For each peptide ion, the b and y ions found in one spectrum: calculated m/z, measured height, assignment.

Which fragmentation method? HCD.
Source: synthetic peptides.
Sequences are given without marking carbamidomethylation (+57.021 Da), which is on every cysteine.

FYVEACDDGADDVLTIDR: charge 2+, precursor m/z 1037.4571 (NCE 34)
175.119	78	y1
290.146	19	y2
311.139	100	b2
403.230	15	y3
410.207	16	b3
504.278	29	y4
617.362	25	y5
716.430	31	y6
831.457	26	y7
946.484	22	y8
1074.543	59	y10
1189.570	39	y11
1304.596	40	y12
1464.627	41	y13
1535.664	37	y14
1664.707	36	y15

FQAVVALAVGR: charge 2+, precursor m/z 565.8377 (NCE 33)
175.119	34	y1
232.140	5	y2
276.134	63	b2
331.209	6	y3
347.171	48	b3
402.246	9	y4
446.240	10	b4
515.330	13	y5
586.367	42	y6
685.436	69	y7
784.504	42	y8
855.541	100	y9

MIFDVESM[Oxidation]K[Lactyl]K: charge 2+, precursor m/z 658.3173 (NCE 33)
147.113	16	y1
245.132	73	b2
347.229	38	y2
392.200	4	b3
405.207	4	y6^2
494.264	14	y3
507.227	13	b4
536.255	3	y8^2
581.296	47	y4
710.339	51	y5
809.407	45	y6
924.434	56	y7
1071.503	100	y8
1184.587	8	y9

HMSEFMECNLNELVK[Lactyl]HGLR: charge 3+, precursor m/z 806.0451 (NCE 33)
175.119	37	y1
241.645	14	y4^2
269.107	74	b2
288.203	8	y2
341.703	10	y5^2
345.224	44	y3
356.139	8	b3
391.238	7	y6^2
446.670	12	b7^2
447.780	5	y7^2
482.283	70	y4
485.181	20	b4
512.301	5	y8^2
569.322	10	y9^2
625.864	4	y10^2
632.250	41	b5
682.399	90	y5
763.290	49	b6
781.468	83	y6
892.333	48	b7
894.552	67	y7
1023.595	53	y8
1137.637	100	y9
1250.722	21	y10
1364.765	17	y11

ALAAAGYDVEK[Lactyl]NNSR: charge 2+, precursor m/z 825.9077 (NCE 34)
175.119	11	y1
185.128	53	b2
256.166	68	b3
262.151	7	y2
327.203	26	b4
376.194	6	y3
398.240	4	b5
455.261	3	b6
490.237	18	y4
618.325	1	b7
690.353	26	y5
819.396	39	y6
918.464	43	y7
1033.491	58	y8
1196.554	30	y9
1253.576	100	y10
1324.613	50	y11
1395.650	21	y12
1466.687	14	y13

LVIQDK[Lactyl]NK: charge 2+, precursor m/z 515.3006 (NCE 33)
147.113	7	y1
213.160	44	b2
261.156	9	y2
326.244	2	b3
352.682	2	y5^2
409.224	7	y6^2
454.302	1	b4
458.759	1	y7^2
461.272	16	y3
576.299	39	y4
704.357	43	y5
817.441	100	y6
916.510	15	y7

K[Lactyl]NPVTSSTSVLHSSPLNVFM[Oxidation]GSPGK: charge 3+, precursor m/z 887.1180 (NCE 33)
147.113	24	y1
301.187	75	y3
315.166	100	b2
388.219	13	y4
412.219	15	b3
445.241	17	y5
592.276	8	y6
705.865	10	b13^2
739.344	17	y7
793.903	8	y15^2
886.954	10	y17^2
1075.033	25	y21^2
1162.593	24	y11
1173.094	36	y23^2
1186.631	11	b11
1249.625	18	y12
1336.657	22	y13
1410.722	13	b13
1473.715	24	y14